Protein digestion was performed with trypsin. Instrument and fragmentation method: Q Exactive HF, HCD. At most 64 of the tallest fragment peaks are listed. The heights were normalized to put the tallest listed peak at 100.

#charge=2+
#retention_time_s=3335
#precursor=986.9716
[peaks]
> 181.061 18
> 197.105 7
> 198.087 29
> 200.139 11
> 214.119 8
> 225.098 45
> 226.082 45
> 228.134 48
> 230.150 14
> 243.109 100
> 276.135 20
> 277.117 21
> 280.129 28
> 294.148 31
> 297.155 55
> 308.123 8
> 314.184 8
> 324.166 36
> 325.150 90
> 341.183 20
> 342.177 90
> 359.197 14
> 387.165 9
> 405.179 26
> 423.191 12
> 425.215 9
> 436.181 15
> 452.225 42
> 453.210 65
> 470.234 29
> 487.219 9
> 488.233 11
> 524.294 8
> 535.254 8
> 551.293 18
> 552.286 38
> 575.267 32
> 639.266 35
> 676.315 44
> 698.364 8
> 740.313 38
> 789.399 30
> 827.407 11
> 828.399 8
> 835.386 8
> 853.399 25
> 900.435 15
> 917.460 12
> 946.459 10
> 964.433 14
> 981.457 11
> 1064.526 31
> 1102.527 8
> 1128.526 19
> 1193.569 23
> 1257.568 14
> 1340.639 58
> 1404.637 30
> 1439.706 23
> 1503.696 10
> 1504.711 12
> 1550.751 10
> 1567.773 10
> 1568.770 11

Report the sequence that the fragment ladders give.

The precursor is at m/z 986.9716, its charge is 2+, and its neutral mass is 1971.929 Da.

The y series goes from the C-terminus, and its starting value is water plus a proton (19.018):
y2 294.148: +275.130 = maybe F + Q, or K + M(+15.99); order not shown
y3 423.191: +129.043 = E
y5 639.266: +216.075 = maybe C + L/I, or D + T, or E + S; order not shown
y6 740.313: +101.047 = T
y7 853.399: +113.086 = L/I
y8 981.457: +128.058 = Q
y9 1128.526: +147.069 = F
y10 1257.568: +129.042 = E
y11 1404.637: +147.069 = F
y12 1503.696: +99.059 = V
From the final y ion to the full peptide (MH+): 469.24 = unidentified residues

Reading from the N-terminal end, the b series starts at a proton (1.007):
b2 243.109: +242.102 = maybe N + Q; order not shown
b3 342.177: +99.068 = V
b4 470.234: +128.057 = Q
b(n) 1550.751: +1080.517 = unidentified residues
From the final b ion to the whole peptide (MH+ minus water): 404.17 = unidentified residues

Partial sequence: [242.102 Da]VQVFEFQLT[216.075 Da]E[275.130 Da]. Mass does not tell L from I, so L stands for either.

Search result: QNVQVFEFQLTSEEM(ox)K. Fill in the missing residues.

242.102 = QN (calculated 242.102)
216.075 = SE (calculated 216.075)
275.130 = M(ox)K (calculated 275.130)
Whole peptide: calculated 1971.925 Da, measured 1971.929.

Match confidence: 0.99
Explained peaks: 200.139 = internal-VQ-CO | 214.119 = internal-NV | 225.098 = b2-H2O | 226.082 = b2-NH3 | 228.134 = internal-VQ | 230.150 = y2-CH4SO | 243.109 = b2 | 276.135 = y2-H2O | 277.117 = internal-FE | 294.148 = y2 | 314.184 = a3 | 324.166 = b3-H2O | 325.150 = b3-NH3 | 342.177 = b3 | 405.179 = y3-H2O | 423.191 = y3 | 452.225 = b4-H2O | 453.210 = b4-NH3 | 470.234 = b4 | 488.233 = y4-CH4SO | 551.293 = b5-H2O | 575.267 = y5-CH4SO | 639.266 = y5 | 676.315 = y6-CH4SO | 698.364 = b6-H2O | 740.313 = y6 | 789.399 = y7-CH4SO | 827.407 = b7-H2O | 835.386 = y7-H2O | 853.399 = y7 | 917.460 = y8-CH4SO | 964.433 = y8-NH3 | 981.457 = y8 | 1064.526 = y9-CH4SO | 1102.527 = b9-H2O | 1128.526 = y9 | 1193.569 = y10-CH4SO | 1257.568 = y10 | 1340.639 = y11-CH4SO | 1404.637 = y11 | 1439.706 = y12-CH4SO | 1503.696 = y12 | 1504.711 = y12 isotope | 1550.751 = b13 | 1567.773 = y13-CH4SO | 1568.770 = y13-CH4SO isotope